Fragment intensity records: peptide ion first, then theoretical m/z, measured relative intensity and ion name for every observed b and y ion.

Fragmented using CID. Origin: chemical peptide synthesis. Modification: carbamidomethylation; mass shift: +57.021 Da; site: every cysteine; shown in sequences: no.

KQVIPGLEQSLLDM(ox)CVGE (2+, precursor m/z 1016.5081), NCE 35
304.150 <1> <y3>; 356.229 <3> <b3>; 464.181 <4> <y4>; 469.313 <58> <b4>; 497.290 <1> <b9^2>
540.806 <1> <b10^2>; 566.366 <1> <b5>; 597.348 <1> <b11^2>; 611.216 <7> <y5>; 623.388 <1> <b6>
711.404 <1> <b13^2>; 726.243 <8> <y6>; 736.472 <13> <b7>; 784.921 <1> <b14^2>; 839.327 <14> <y7>
865.514 <18> <b8>; 914.471 <27> <b16^2>; 942.982 <11> <b17^2>; 952.411 <6> <y8>; 993.573 <10> <b9>
1039.443 <6> <y9>; 1080.605 <5> <b10>; 1167.502 <6> <y10>; 1193.689 <14> <b11>; 1296.545 <9> <y11>
1306.773 <23> <b12>; 1409.629 <1> <y12>; 1421.800 <11> <b13>; 1466.650 <1> <y13>; 1563.703 <100> <y14>
1568.835 <5> <b14>; 1676.787 <8> <y15>; 1728.866 <1> <b15>; 1775.855 <1> <y16>; 1827.934 <1> <b16>
1884.956 <1> <b17>

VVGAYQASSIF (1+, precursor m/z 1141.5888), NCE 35
327.203 <1> <b4>; 366.202 <1> <y3>; 453.234 <1> <y4>; 490.266 <2> <b5>; 524.271 <1> <y5>
618.325 <9> <b6>; 652.330 <4> <y6>; 689.362 <17> <b7>; 776.394 <13> <b8>; 815.393 <3> <y7>
863.426 <20> <b9>; 886.430 <1> <y8>; 943.452 <4> <y9>; 976.510 <100> <b10>; 1042.520 <1> <y10>

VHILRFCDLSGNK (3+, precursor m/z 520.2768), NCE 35
147.113 <1> <y1>; 203.108 <1> <y4^2>; 232.155 <1> <b4^2>; 237.135 <17> <b2>; 261.156 <1> <y2>
310.206 <1> <b5^2>; 317.164 <1> <y6^2>; 318.177 <1> <y3>; 350.219 <6> <b3>; 397.179 <1> <y7^2>
405.209 <1> <y4>; 463.303 <1> <b4>; 463.755 <1> <b7^2>; 470.713 <1> <y8^2>; 518.293 <1> <y5>
521.269 <1> <b8^2>; 548.764 <2> <y9^2>; 577.811 <2> <b9^2>; 605.306 <23> <y10^2>; 619.404 <1> <b5>
621.327 <1> <b10^2>; 633.320 <1> <y6>; 649.837 <2> <b11^2>; 661.848 <100> <y11^2>; 706.859 <3> <b12^2>
730.377 <4> <y12^2>; 766.472 <1> <b6>; 793.351 <1> <y7>; 926.503 <1> <b7>; 940.419 <1> <y8>
1041.530 <1> <b8>; 1096.520 <1> <y9>; 1154.614 <1> <b9>; 1241.646 <1> <b10>; 1298.667 <1> <b11>

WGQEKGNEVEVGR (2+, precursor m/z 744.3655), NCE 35
232.140 <5> <y2>; 244.108 <3> <b2>; 331.209 <19> <y3>; 372.167 <8> <b3>; 401.706 <1> <y7^2>
430.217 <1> <y8^2>; 460.251 <18> <y4>; 465.209 <1> <b8^2>; 494.265 <2> <y9^2>; 501.209 <17> <b4>
559.320 <23> <y5>; 579.265 <1> <b10^2>; 622.815 <2> <y11^2>; 628.799 <1> <b11^2>; 629.304 <12> <b5>
651.326 <24> <y12^2>; 657.310 <4> <b12^2>; 686.326 <5> <b6>; 688.362 <10> <y6>; 800.369 <3> <b7>
802.405 <12> <y7>; 859.427 <100> <y8>; 929.411 <8> <b8>; 987.522 <40> <y9>; 1028.480 <7> <b9>
1116.564 <18> <y10>; 1157.522 <9> <b10>; 1244.623 <1> <y11>; 1256.591 <5> <b11>; 1301.644 <1> <y12>
1313.612 <4> <b12>

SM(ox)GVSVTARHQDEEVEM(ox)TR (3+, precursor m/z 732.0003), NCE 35
212.105 <1> <y3^2>; 235.075 <5> <b2>; 276.167 <2> <y2>; 292.096 <5> <b3>; 326.160 <1> <y5^2>
391.165 <5> <b4>; 423.202 <3> <y3>; 453.229 <1> <b9^2>; 455.203 <1> <y7^2>; 478.197 <1> <b5>
512.716 <1> <y8^2>; 521.759 <2> <b10^2>; 552.245 <5> <y4>; 577.265 <4> <b6>; 585.788 <6> <b11^2>
643.301 <13> <b12^2>; 645.275 <6> <y10^2>; 651.313 <6> <y5>; 678.313 <4> <b7>; 707.823 <5> <b13^2>
723.326 <20> <y11^2>; 749.350 <1> <b8>; 758.844 <6> <y12^2>; 772.344 <6> <b14^2>; 780.356 <4> <y6>
809.368 <43> <y13^2>; 821.878 <4> <b15^2>; 858.902 <25> <y14^2>; 886.399 <3> <b16^2>; 902.418 <100> <y15^2>
905.451 <3> <b9>; 909.398 <12> <y7>; 951.952 <10> <y16^2>; 959.917 <2> <b17^2>; 980.463 <81> <y17^2>
1010.441 <2> <b18^2>; 1024.425 <6> <y8>; 1042.510 <3> <b10>; 1152.484 <2> <y9>; 1170.568 <1> <b11>
1285.595 <1> <b12>; 1289.543 <1> <y10>; 1414.638 <1> <b13>; 1445.644 <1> <y11>; 1543.681 <1> <b14>
1803.829 <1> <y15>

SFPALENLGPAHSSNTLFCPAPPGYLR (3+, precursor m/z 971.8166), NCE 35
288.203 <1> <y2>; 351.700 <4> <y6^2>; 387.219 <1> <y7^2>; 403.198 <1> <b4>; 435.745 <7> <y8^2>
451.266 <1> <y3>; 508.288 <1> <y4>; 515.761 <15> <y9^2>; 516.282 <15> <b5>; 589.295 <5> <y10^2>
605.341 <5> <y5>; 645.324 <3> <b6>; 645.837 <3> <y11^2>; 696.361 <2> <y12^2>; 702.393 <47> <y6>
753.382 <2> <y13^2>; 759.367 <4> <b7>; 761.868 <2> <b15^2>; 773.430 <7> <y7>; 812.392 <5> <b16^2>
840.414 <7> <y15^2>; 868.934 <10> <b17^2>; 870.483 <100> <y8>; 872.451 <16> <b8>; 908.944 <6> <y16^2>
929.473 <10> <b9>; 942.468 <27> <b18^2>; 992.989 <20> <y18^2>; 1021.499 <38> <y19^2>; 1022.483 <67> <b19^2>
1026.526 <1> <b10>; 1030.514 <36> <y9>; 1071.010 <1> <b20^2>; 1097.563 <17> <b11>; 1106.528 <22> <b21^2>
1177.582 <28> <y10>; 1199.584 <7> <y22^2>; 1234.621 <2> <b12>; 1290.666 <3> <y11>; 1291.645 <6> <y24^2>
1313.623 <3> <b25^2>; 1370.165 <2> <b26^2>; 1408.686 <1> <b14>; 1505.757 <2> <y13>; 1522.729 <1> <b15>
1623.776 <1> <b16>; 1736.860 <4> <b17>; 1816.880 <1> <y16>; 1883.929 <5> <b18>

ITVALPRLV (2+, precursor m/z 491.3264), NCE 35
215.139 <19> <b2>; 231.170 <1> <y2>; 242.666 <1> <y4^2>; 299.208 <1> <y5^2>; 314.207 <4> <b3>
376.245 <1> <b7^2>; 384.261 <20> <y7^2>; 385.245 <34> <b4>; 387.271 <2> <y3>; 432.787 <7> <b8^2>
434.784 <6> <y8^2>; 484.324 <100> <y4>; 498.329 <6> <b5>; 595.381 <1> <b6>; 597.408 <37> <y5>
668.445 <48> <y6>; 751.482 <2> <b7>; 767.514 <58> <y7>; 864.567 <1> <b8>; 868.561 <3> <y8>

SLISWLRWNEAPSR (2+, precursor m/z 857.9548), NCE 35
262.151 <1> <y2>; 314.207 <2> <b3>; 359.204 <12> <y3>; 401.239 <2> <b4>; 428.756 <1> <b7^2>
430.206 <77> <y7^2>; 430.241 <77> <y4>; 508.257 <2> <y8^2>; 521.795 <1> <b8^2>; 559.283 <6> <y5>
564.799 <2> <y9^2>; 578.817 <1> <b9^2>; 587.319 <2> <b5>; 643.338 <1> <b10^2>; 657.839 <6> <y10^2>
673.326 <11> <y6>; 678.857 <3> <b11^2>; 700.403 <3> <b6>; 701.355 <6> <y11^2>; 727.383 <3> <b12^2>
757.897 <5> <y12^2>; 770.899 <1> <b13^2>; 814.439 <5> <y13^2>; 856.504 <1> <b7>; 859.406 <2> <y7>
1015.507 <3> <y8>; 1042.583 <4> <b8>; 1128.591 <2> <y9>; 1156.626 <12> <b9>; 1285.669 <100> <b10>
1314.670 <1> <y10>; 1356.706 <35> <b11>; 1401.702 <1> <y11>; 1453.759 <1> <b12>; 1514.786 <1> <y12>
1540.791 <8> <b13>; 1627.870 <1> <y13>

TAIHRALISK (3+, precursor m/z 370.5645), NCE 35
147.113 <1> <y1>; 173.092 <12> <b2>; 174.118 <1> <y3^2>; 234.145 <2> <y2>; 266.179 <1> <y5^2>
286.176 <1> <b3>; 290.172 <1> <b5^2>; 325.690 <2> <b6^2>; 344.229 <5> <y6^2>; 347.229 <2> <y3>
382.232 <2> <b7^2>; 412.759 <27> <y7^2>; 423.235 <1> <b4>; 438.774 <3> <b8^2>; 460.313 <4> <y4>
469.301 <100> <y8^2>; 482.290 <4> <b9^2>; 504.819 <8> <y9^2>; 531.350 <1> <y5>; 579.336 <1> <b5>
650.373 <1> <b6>; 687.451 <1> <y6>; 763.457 <1> <b7>; 824.510 <1> <y7>; 876.541 <1> <b8>

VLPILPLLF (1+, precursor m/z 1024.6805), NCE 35
310.213 <1> <b3>; 392.254 <1> <y3>; 423.297 <8> <b4>; 489.307 <41> <y4>; 536.381 <31> <b5>
602.391 <11> <y5>; 633.433 <3> <b6>; 715.475 <1> <y6>; 746.517 <25> <b7>; 812.528 <54> <y7>
859.602 <100> <b8>; 925.612 <1> <y8>

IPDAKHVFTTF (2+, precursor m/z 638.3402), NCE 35
211.144 <2> <b2>; 263.155 <1> <b5^2>; 267.134 <12> <y2>; 326.171 <4> <b3>; 368.182 <4> <y3>
376.192 <1> <y6^2>; 381.219 <1> <b7^2>; 397.208 <3> <b4>; 440.240 <2> <y7^2>; 475.758 <4> <y8^2>
505.277 <15> <b9^2>; 515.250 <10> <y4>; 525.303 <11> <b5>; 533.272 <14> <y9^2>; 555.801 <59> <b10^2>
581.798 <100> <y10^2>; 614.318 <4> <y5>; 662.362 <1> <b6>; 751.377 <9> <y6>; 761.430 <18> <b7>
879.472 <4> <y7>; 908.499 <18> <b8>; 950.509 <5> <y8>; 1009.547 <10> <b9>; 1065.536 <9> <y9>
1110.594 <2> <b10>; 1162.589 <3> <y10>

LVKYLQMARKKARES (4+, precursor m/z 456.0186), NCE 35
171.131 <1> <b3^2>; 196.100 <1> <y3^2>; 197.447 <1> <y5^3>; 213.160 <17> <b2>; 235.092 <1> <y2>
240.145 <1> <y6^3>; 292.179 <1> <y7^3>; 295.666 <21> <y5^2>; 309.205 <3> <b5^2>; 315.858 <2> <y8^3>
341.255 <3> <b3>; 359.538 <13> <y9^3>; 359.714 <13> <y6^2>; 368.551 <2> <b9^3>; 373.234 <7> <b6^2>
391.194 <4> <y3>; 402.224 <8> <y10^3>; 411.250 <5> <b10^3>; 437.764 <28> <y7^2>; 439.919 <12> <y11^3>
462.231 <10> <y4>; 473.283 <43> <y8^2>; 474.273 <4> <b8^2>; 477.627 <2> <b12^3>; 494.273 <46> <y12^3>
504.318 <7> <b4>; 529.661 <5> <b13^3>; 538.803 <100> <y9^2>; 569.994 <99> <y14^3>; 590.326 <8> <y5>
602.833 <49> <y10^2>; 616.371 <14> <b10^2>; 617.402 <11> <b5>; 659.375 <22> <y11^2>; 680.418 <2> <b11^2>
715.937 <1> <b12^2>; 718.421 <2> <y6>; 740.906 <99> <y12^2>; 745.461 <5> <b6>; 804.954 <1> <y13^2>
876.501 <1> <b7>; 1076.599 <1> <y9>; 1231.734 <1> <b10>

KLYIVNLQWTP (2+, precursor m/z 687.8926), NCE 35
217.118 <6> <y2>; 242.186 <2> <b2>; 366.226 <1> <b6^2>; 403.198 <4> <y3>; 405.250 <2> <b3>
422.768 <1> <b7^2>; 518.334 <13> <b4>; 531.256 <6> <y4>; 579.837 <9> <b9^2>; 617.402 <28> <b5>
630.361 <100> <b10^2>; 644.340 <9> <y5>; 731.445 <6> <b6>; 758.383 <10> <y6>; 844.529 <18> <b7>
857.452 <7> <y7>; 970.536 <4> <y8>; 972.588 <16> <b8>; 1133.599 <2> <y9>; 1158.667 <31> <b9>
1246.683 <1> <y10>; 1259.715 <65> <b10>

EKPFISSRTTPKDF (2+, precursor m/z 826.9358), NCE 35
258.145 <1> <b2>; 281.113 <1> <y2>; 355.198 <1> <b3>; 409.208 <2> <y3>; 432.732 <1> <y7^2>
502.266 <2> <b4>; 506.261 <20> <y4>; 574.309 <1> <b10^2>; 576.306 <1> <y10^2>; 607.309 <6> <y5>
622.835 <1> <b11^2>; 649.841 <1> <y11^2>; 686.883 <8> <b12^2>; 698.367 <100> <y12^2>; 702.382 <1> <b6>
708.356 <1> <y6>; 744.396 <40> <b13^2>; 762.414 <13> <y13^2>; 789.414 <1> <b7>; 864.457 <2> <y7>
945.515 <3> <b8>; 951.489 <5> <y8>; 1038.521 <21> <y9>; 1046.563 <2> <b9>; 1147.611 <25> <b10>
1151.605 <7> <y10>; 1244.663 <1> <b11>; 1298.674 <2> <y11>; 1372.758 <1> <b12>; 1395.727 <22> <y12>